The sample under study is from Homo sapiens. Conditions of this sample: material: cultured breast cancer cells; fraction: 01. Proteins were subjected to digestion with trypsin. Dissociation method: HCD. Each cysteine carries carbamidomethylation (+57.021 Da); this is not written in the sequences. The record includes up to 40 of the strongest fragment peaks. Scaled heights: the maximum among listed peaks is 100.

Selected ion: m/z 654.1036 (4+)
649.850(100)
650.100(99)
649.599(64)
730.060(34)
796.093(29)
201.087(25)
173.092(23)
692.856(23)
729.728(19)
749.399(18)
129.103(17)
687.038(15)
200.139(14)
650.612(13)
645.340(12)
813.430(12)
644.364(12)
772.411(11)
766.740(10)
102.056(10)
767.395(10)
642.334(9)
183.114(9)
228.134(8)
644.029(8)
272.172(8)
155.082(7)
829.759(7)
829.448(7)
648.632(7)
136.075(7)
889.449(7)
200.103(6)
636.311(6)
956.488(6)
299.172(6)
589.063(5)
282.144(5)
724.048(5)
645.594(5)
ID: QVAQQEAQRAQFLVEKAKQEQR
Match confidence: low
Other candidates: -
Marked peaks:
644.029 → y16^3
687.038 → y17^3
729.728 → y18^3
772.411 → y19^3
796.093 → y20^3
228.134 → b2
299.172 → b3
282.144 → b3-NH3
200.139 → a2
649.599 → prec-H2O^4
649.850 → prec-NH3^4
173.092 → internal EA-CO
200.103 → internal AQ
201.087 → internal EA
102.056 → immonium E
644.364 → y16^3 13C
650.100 → prec-NH3^4 13C
730.060 → y18^3 13C